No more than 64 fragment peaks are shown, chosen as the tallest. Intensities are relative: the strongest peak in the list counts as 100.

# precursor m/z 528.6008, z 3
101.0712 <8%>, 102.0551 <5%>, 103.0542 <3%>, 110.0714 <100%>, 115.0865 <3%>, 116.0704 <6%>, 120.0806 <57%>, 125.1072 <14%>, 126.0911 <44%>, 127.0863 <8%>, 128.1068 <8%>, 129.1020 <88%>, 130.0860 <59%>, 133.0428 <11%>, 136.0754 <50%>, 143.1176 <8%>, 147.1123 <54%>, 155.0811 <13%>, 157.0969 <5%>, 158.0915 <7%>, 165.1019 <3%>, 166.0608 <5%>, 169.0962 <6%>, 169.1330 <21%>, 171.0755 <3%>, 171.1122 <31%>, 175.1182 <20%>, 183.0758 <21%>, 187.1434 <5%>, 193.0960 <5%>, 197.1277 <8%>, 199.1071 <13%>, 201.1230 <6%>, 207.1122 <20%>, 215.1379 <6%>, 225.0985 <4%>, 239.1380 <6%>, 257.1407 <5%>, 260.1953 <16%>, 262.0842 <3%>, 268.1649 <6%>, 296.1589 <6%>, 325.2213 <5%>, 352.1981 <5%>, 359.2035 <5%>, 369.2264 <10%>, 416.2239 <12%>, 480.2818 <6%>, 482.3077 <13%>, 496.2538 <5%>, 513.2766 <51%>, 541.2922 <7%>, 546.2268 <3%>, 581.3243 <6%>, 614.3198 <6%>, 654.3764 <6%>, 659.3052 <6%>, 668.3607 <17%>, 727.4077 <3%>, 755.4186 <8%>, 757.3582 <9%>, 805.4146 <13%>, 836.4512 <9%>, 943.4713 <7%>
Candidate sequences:
- [Acetyl]-KSFC[Carbamidomethyl]TIHSTGYLK (moderate, 65%)
- K[Acetyl]SFC[Carbamidomethyl]TIHSTGYLK (very weak, 10%)
Neutral mass: 1582.781 Da
Marked peaks for the leading candidate: 110.0714 -> immonium H; 129.1020 -> y1-H2O; 130.0860 -> y1-NH3; 120.0806 -> immonium F; 147.1123 -> y1; 136.0754 -> immonium Y; 171.1122 -> b1; 668.3607 -> y6; 260.1953 -> y2; 805.4146 -> y7; 133.0428 -> immonium C(cam); 143.1176 -> a1; 197.1277 -> int. TI-H2O; 581.3243 -> y5; 215.1379 -> int. TI; 480.2818 -> y4; 187.1434 -> int. TI-CO; 352.1981 -> int. TIH; 225.0985 -> int. HS; 262.0842 -> int. C[Carbamidomethyl]T

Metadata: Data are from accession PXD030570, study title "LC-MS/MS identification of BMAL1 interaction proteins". Source organism: Homo sapiens. Protein digestion was performed with trypsin. Data were collected with HCD fragmentation on Q Exactive.